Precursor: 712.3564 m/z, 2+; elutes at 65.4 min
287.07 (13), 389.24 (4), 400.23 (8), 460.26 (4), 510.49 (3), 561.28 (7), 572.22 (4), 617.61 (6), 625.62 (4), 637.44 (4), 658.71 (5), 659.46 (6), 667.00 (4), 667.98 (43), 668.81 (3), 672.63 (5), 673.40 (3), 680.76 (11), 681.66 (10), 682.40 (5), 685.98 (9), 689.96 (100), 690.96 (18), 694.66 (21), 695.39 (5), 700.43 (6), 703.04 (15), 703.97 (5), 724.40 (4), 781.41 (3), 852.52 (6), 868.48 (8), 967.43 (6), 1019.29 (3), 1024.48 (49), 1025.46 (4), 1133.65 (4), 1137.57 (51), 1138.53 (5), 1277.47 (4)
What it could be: {"[Carbamidomethyl]-TQLGDQYTALEK": 0.60, "another sequence or form": 0.40}
Precursor neutral mass: 1422.698 Da
Annotated peaks: 1137.57 [y10] | 1024.48 [y9] | 287.07 [b2] | 400.23 [b3] | 561.28 [y5] | 967.43 [y8] | 852.52 [y7] | 700.43 [b6] | 1138.53 [y10 M+1] | 682.40 [b6-H2O] | 724.40 [y6] | 1025.46 [y9 M+1] | 389.24 [y3] | 460.26 [y4] | 572.22 [b5] | 1277.47 [b11]

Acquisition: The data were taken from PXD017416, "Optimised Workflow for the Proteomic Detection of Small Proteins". Taxon: Bacillus subtilis subsp. subtilis str. 168. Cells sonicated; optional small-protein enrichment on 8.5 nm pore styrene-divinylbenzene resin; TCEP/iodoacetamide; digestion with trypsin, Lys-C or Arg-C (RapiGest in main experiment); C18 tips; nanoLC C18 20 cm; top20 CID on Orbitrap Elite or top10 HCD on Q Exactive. Experimental condition: strain: 168 trp+; material: cells; extract: Lys-C digest; method: LTQ Orbitrap Elite, CID. Proteins were proteolysed with trypsin. These are CID spectra. Fragment masses are of low resolution, good to about 0.5 m/z.